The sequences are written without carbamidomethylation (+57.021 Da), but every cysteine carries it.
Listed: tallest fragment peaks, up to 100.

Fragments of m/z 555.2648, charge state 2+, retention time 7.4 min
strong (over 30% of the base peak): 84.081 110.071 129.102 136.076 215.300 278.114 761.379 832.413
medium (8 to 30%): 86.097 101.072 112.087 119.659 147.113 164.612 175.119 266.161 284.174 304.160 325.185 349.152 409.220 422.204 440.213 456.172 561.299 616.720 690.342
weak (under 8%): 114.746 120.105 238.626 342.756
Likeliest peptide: GGYAAEKEER
Est. probability: 99%
Modified residues: none
Error: +0.1 ppm
Intensity explained: 53%
Backbone bonds with an ion: 6 of 9
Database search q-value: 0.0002
Protein: Dynein axonemal assembly factor 1 (DNAAF1, Q8NEP3)
Organism: Homo sapiens
What each peak is: 136.076 = immonium Y | 761.379 = y6+ | 84.081 = immonium K-NH3 | 832.413 = y7+ | 278.114 = b3+ | 175.119 = y1+ | 690.342 = y5+ | 304.160 = y2+ | 349.152 = b4+ | 561.299 = y4+ | 112.087 = immonium R-NH3

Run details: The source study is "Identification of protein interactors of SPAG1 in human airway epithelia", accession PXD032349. Derived from Homo sapiens. Proteins were subjected to digestion with trypsin. Note that the data were acquired on Q Exactive HF with HCD fragmentation.